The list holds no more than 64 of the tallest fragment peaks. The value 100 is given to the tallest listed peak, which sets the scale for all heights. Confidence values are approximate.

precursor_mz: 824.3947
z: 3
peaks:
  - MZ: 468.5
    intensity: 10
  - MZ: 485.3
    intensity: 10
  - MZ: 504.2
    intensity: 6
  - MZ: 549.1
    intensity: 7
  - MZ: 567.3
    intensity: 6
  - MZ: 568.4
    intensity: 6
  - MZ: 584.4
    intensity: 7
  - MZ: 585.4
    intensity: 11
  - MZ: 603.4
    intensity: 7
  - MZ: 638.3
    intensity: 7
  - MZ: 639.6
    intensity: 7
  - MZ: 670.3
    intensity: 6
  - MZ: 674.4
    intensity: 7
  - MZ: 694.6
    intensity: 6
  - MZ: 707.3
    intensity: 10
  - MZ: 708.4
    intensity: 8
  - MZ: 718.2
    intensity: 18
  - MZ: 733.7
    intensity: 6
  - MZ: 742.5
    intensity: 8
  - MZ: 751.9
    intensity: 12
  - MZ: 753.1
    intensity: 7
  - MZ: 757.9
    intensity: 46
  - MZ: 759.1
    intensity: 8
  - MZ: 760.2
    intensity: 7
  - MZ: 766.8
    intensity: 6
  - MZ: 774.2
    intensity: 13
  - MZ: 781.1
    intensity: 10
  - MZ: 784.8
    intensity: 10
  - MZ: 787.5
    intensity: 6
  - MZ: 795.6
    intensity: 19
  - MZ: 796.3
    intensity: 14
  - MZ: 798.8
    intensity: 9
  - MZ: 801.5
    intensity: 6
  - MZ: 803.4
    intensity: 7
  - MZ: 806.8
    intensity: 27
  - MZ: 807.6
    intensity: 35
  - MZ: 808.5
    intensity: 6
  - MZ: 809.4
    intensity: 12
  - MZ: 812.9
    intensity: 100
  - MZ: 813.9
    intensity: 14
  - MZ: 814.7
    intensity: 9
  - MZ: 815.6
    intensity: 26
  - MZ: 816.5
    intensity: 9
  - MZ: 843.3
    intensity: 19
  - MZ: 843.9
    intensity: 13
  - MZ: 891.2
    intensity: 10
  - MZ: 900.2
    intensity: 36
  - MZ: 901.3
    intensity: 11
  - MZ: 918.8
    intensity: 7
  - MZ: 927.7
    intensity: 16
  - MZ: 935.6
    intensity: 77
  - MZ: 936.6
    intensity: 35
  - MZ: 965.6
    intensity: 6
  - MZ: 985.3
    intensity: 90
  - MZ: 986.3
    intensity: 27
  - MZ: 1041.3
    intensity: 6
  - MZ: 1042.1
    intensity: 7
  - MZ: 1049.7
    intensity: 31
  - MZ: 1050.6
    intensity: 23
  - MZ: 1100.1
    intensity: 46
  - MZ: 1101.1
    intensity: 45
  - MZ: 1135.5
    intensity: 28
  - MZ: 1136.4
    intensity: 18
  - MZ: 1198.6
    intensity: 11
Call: SNATEVANGITYDIYSHASASTAK [90%]
Formula: C105H163N29O40; Calculated mass: 2470.1612 Da; Precursor mass error: +0.4 ppm; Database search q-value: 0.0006
Fragment annotation: 707.3 y13 2+, 757.9 y14 2+ +T, 843.3 y16 2+ +GI, 900.2 y17 2+ +N, 935.6 y18 2+ +A, 985.3 y19 2+ +V, 1049.7 y20 2+ +E, 1100.1 y21 2+ +T, 795.6 y23 3+ +NA, 787.5 b8, 806.8 b15 2+, 891.2 y17-H2O 2+, 485.3 b5-H2O, 584.4 b6-H2O, 1135.5 y11 or y22 2+

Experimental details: Species in the dataset: Bathymodiolus thermophilus and Bathymodiolus azoricus. Sample details: material: gill tissue. Protein digestion was performed with trypsin. The fragment scans are low resolution (about ±0.5 m/z).